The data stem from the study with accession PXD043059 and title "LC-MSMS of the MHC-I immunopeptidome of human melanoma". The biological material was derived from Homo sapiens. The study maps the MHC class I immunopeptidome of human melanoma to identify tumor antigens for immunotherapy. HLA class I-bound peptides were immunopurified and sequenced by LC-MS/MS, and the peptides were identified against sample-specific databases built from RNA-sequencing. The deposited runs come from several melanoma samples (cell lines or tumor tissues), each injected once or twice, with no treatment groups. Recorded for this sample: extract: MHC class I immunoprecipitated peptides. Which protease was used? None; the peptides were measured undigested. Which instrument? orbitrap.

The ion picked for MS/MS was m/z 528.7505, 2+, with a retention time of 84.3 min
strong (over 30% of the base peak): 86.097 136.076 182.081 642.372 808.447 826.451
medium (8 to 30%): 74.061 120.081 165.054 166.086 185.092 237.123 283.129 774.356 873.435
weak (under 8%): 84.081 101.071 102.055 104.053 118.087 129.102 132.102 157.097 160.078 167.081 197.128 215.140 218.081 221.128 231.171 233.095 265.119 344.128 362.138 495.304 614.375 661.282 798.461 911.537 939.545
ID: MTEIADLTY - 0.99
PTMs: none
Molecular formula: C46H73N9O17S
Share of listed intensity explained: 47%
Bond coverage: 5 of 8
Protein match: Epsin-2 (EPN2, O95208)
Protein positions: 40-48
Taxon: Homo sapiens
Neutral mass: 1055.486 Da
Residues the ladder does not order: M1-T2, I4-D6
Assigned peaks: {"y1 +Y": 182.081, "y2 +T": 283.129, "b2 +MT": 233.095, "b3 +E": 362.138, "b6 +IAD": 661.282, "b7 +L": 774.356, "y2-H2O": 265.119, "b3-H2O": 344.128, "internal LT-H2O": 197.128, "internal LT": 215.140, "immonium T": 74.061, "immonium L/I": 86.097, "immonium E": 102.055, "immonium M": 104.053, "immonium Y": 136.076}